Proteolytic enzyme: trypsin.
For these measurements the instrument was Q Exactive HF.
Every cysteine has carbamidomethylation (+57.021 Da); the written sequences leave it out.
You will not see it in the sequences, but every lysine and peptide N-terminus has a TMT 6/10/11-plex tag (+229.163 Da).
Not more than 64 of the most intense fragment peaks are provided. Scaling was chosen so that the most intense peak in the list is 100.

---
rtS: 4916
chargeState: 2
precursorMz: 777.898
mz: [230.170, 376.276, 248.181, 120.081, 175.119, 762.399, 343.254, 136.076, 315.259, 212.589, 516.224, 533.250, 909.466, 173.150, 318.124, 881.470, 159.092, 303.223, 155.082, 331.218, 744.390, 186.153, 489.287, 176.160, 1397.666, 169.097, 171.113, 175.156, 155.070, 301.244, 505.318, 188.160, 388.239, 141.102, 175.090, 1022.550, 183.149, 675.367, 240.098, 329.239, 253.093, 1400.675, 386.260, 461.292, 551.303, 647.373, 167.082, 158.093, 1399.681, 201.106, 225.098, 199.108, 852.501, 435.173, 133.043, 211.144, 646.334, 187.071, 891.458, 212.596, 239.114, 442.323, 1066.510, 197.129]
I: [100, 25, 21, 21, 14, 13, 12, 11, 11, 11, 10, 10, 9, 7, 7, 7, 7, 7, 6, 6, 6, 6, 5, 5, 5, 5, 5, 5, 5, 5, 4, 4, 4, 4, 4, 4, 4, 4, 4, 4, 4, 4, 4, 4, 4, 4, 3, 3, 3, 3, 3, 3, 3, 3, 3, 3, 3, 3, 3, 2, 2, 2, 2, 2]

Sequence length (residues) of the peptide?
It contains 11 residues.

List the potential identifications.
TGTWSFLPTCR
Match probability: 99%
Next best: none

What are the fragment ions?
mz,ion
230.170,intact tag
120.081,imm F
175.119,y1
762.399,b5
516.224,y4-NH3
533.250,y4
909.466,b6
318.124,y2-NH3
881.470,a6
159.092,imm W
303.223,a1
331.218,b1
744.390,b5-H2O
489.287,b3
388.239,b2
1022.550,b7
675.367,b4
461.292,a3
647.373,a4
158.093,y1-NH3
133.043,imm C(cam)
646.334,y5
891.458,b6-H2O
1066.510,y8

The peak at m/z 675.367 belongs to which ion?
m/z 675.367 is assigned as b4, that is, the first 4 residues (TGTW), charge 1+.

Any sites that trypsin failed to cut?
None present.

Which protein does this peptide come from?
Beta-2-glycoprotein 1 (Apoh, Q01339), residues 251 to 261 (shared; other genes: 1).